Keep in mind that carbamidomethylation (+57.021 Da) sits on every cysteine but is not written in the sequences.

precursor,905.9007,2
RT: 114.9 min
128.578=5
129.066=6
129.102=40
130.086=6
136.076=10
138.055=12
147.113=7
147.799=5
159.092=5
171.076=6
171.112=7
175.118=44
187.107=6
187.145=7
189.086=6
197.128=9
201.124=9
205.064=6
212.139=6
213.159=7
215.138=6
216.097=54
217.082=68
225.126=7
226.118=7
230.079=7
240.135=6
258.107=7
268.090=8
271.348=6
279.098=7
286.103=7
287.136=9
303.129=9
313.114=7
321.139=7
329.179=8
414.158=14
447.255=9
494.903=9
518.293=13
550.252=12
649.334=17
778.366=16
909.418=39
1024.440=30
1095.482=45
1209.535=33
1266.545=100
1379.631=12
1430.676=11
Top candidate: TDSQLGNADMEMTLER - confident
Calculated mass: 1809.7873 Da; Error: -0.3 ppm; Explained intensity: 61%; From protein: Plakophilin-2 (PKP2, Q99959); Species: Homo sapiens; Residues the ladder does not order: T1-D2, S3-Q4, G6-N7, M10-E11, T13-E15
Peak labels: 175.118 is y(1) | 518.293 is y(4) | 649.334 is y(5) | 909.418 is y(7) | 1024.440 is y(8) | 1095.482 is y(9) | 1266.545 is y(11) | 1379.631 is y(12) | 217.082 is b(2) | 287.136 is y(2)-NH3 | 286.103 is b(3)-H2O | 414.158 is b(4)-H2O | 189.086 is a(2) | 171.112 is LG internal | 187.145 is TL-CO internal | 197.128 is TL-H2O internal | 215.138 is TL internal | 216.097 is SQ internal

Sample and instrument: In terms of species, the sample is from Homo sapiens. The sample: material: colon mucosa biopsy; clinical group: rheumatoid arthritis, gastrointestinal healthy; method: label-free LC-MS/MS, Q Exactive Plus, positive DDA. Tandem mass spectra were obtained by HCD.